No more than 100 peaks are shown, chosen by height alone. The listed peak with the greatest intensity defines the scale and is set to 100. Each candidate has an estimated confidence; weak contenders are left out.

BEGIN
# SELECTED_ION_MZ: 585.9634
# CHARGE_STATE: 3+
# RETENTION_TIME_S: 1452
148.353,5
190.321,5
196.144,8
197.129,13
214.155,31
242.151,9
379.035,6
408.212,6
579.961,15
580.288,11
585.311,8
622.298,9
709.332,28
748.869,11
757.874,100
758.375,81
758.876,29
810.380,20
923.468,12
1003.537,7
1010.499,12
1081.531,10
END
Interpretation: QIPQAHASLTSGTW(diox)AR
Chance of being right: 35%
Measured neutral mass: 1754.868 Da
Assignments:
- a2, 214.155
- b2, 242.151
- b8-H2O^2, 408.212
- precursor-H2O^3, 579.961
- y5, 622.298
- y6, 709.332
- y14-H2O^2, 748.869
- y14^2, 757.874
- y14^2+i, 758.375
- y14^2+2i, 758.876
- y7, 810.380
- y8, 923.468
- y9, 1010.499
- y10, 1081.531

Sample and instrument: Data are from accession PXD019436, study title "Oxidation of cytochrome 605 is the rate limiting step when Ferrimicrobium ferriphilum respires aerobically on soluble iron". Sample from Ferrimicrobium acidiphilum DSM 19497. Recorded for this sample: strain: DSM 19497; material: cells. The peptides come from proteins digested with trypsin. Data were collected with HCD fragmentation on Orbitrap Fusion.